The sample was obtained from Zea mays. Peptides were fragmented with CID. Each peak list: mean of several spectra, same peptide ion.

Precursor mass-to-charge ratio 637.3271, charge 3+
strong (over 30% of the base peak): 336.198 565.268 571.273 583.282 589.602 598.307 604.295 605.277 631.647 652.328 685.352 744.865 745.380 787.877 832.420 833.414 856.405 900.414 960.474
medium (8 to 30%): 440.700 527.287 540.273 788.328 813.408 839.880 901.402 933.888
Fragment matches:
527.287 y5
745.380 y7
832.420 y8
960.474 y9
787.877 y14²⁺
856.405 y15²⁺
571.273 y15³⁺
336.198 b3
685.352 b6
813.408 b7
583.282 b10²⁺
540.273 y10-H2O²⁺
604.295 y11-H2O²⁺
631.647 precursor-NH3³⁺
833.414 y8 13C
Hits: {"VVHSYVQHQSFAAAHTK": 0.99}
Mods: none | Molecular formula: C86H128N26O24 | Cleavages seen: 8 of 16